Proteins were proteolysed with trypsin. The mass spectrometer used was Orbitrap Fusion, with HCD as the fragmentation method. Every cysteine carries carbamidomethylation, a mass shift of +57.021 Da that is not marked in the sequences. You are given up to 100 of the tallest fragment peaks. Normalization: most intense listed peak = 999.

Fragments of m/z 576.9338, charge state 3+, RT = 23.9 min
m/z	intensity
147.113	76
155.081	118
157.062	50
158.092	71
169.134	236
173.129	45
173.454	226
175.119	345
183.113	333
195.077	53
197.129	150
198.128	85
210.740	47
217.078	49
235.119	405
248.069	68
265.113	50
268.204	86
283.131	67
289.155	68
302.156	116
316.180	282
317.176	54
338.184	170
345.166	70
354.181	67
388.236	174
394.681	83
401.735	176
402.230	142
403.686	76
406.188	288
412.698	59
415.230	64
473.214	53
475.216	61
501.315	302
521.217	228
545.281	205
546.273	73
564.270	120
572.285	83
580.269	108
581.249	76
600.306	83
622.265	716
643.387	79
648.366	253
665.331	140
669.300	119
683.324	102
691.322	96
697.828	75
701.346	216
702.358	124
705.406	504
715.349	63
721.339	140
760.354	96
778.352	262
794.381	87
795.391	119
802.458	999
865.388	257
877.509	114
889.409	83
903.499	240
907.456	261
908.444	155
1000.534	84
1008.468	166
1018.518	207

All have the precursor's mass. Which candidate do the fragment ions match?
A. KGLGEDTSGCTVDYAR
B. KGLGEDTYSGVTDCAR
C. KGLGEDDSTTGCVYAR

B
Counting the matched b and y ions gives 3 for A, 10 for B and 2 for C.

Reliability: almost certain, 99%
Peaks accounted for: 175.119 = y1 | 406.188 = y3 | 521.217 = y4 | 622.265 = y5 | 721.339 = y6 | 778.352 = y7 | 865.388 = y8 | 600.306 = b6 | 701.346 = b7 | 1008.468 = b10 | 158.092 = y1-17 | 760.354 = y7-18